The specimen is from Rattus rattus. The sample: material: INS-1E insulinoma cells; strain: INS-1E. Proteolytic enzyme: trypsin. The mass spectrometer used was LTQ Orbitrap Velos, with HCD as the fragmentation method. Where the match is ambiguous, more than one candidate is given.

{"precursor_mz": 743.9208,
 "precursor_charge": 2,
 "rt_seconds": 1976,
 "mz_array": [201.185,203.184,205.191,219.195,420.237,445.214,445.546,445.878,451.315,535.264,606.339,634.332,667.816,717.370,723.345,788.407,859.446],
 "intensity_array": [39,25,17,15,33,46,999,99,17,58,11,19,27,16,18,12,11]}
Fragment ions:
ion	m/z
y1	451.315
b1	420.237
b2	535.264
b3	634.332
b4-CH4SO	717.370
b5-CH4SO	788.407
b6-CH4SO	859.446
a3	606.339
Best match: [+304.2054]-DDVM[+15.9949]AALK[+304.2054] (fairly high, 90%)
Modifications: an iTRAQ 8-plex tag on the N-terminus, oxidation on M4 and an iTRAQ 8-plex tag on K8
Molecular formula: C50[13C]14H111N15[15N]2O20S
Precursor error: -3.5 ppm
Matched intensity: 12%
Bond coverage: 4 of 7
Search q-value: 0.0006
Protein: tRNA wybutosine-synthesizing protein 3 homolog (Tyw3, D3ZHR8)
Residues: 118-125
Measured neutral mass: 1485.827 Da